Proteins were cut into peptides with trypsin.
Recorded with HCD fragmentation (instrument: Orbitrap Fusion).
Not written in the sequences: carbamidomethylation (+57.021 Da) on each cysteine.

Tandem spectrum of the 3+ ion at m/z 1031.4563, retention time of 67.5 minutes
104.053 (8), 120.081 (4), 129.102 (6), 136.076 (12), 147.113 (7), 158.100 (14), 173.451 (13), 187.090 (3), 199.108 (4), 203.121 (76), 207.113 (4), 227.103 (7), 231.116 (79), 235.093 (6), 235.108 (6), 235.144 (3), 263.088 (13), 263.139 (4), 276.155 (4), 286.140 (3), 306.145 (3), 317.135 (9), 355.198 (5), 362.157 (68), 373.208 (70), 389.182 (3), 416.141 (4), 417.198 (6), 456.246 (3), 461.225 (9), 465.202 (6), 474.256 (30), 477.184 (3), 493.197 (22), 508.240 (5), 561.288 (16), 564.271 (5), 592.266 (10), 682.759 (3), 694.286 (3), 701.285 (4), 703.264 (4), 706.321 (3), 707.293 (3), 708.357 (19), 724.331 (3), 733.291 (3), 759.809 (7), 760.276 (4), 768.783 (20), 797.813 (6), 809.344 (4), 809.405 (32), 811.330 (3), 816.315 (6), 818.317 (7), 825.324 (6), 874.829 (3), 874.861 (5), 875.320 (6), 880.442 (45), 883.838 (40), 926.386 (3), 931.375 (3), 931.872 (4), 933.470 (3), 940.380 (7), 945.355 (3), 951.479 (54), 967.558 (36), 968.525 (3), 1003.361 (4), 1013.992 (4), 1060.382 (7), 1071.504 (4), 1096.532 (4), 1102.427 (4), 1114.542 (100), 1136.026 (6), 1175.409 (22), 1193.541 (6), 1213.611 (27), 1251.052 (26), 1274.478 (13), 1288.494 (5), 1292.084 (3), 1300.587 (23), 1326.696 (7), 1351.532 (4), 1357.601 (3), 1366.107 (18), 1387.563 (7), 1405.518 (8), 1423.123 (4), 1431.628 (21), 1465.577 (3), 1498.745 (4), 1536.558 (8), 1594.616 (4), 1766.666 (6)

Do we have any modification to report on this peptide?
Negative.

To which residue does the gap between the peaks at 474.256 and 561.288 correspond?
They sit 87.032 apart, and that matches serine (S) (residue mass 87.032).

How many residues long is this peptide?
27 amino acid residues.

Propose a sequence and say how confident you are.
MVMMVDDEDRENEGDLVYAATFSTPEK (almost certain, 99%)

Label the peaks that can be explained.
immonium M	104.053
immonium F	120.081
y1-H2O	129.102
immonium Y	136.076
y1	147.113
TP internal	199.108
a2	203.121
YA-CO internal	207.113
PE internal	227.103
b2	231.116
MM-CO internal	235.093
YA internal	235.108
VY-CO internal	235.144
MM internal	263.088
VY internal	263.139
y2	276.155
GDL internal	286.140
YAA internal	306.145
y3-H2O	355.198
b3	362.157
y3	373.208
NEGD internal	416.141
y4-H2O	456.246
VMMV internal	461.225
a4	465.202
y4	474.256
MMVD internal	477.184
b4	493.197
y5	561.288
a5	564.271
b5	592.266
b6	707.293
y6	708.357
b12^2+	733.291
b13^2+	797.813
y7	809.405
b15-H2O^2+	874.829
b15-NH3^2+	875.320
y8	880.442
b15^2+	883.838
b16-H2O^2+	931.375
b16-NH3^2+	931.872
y9-H2O	933.470
b16^2+	940.380
y9	951.479
y18^2+	1013.992
y19^2+	1071.504
y10-H2O	1096.532
y10	1114.542
y20^2+	1136.026
y21^2+	1193.541
y11	1213.611
y22^2+	1251.052
y23-NH3^2+	1292.084
y23^2+	1300.587
y12	1326.696
b11	1351.532
y24-NH3^2+	1357.601
y24^2+	1366.107
y25-NH3^2+	1423.123
y25^2+	1431.628
b12	1465.577
y14	1498.745
b13	1594.616
b15	1766.666

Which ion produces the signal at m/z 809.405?
m/z 809.405 represents y7, namely the last 7 residues (TFSTPEK), charge 1+.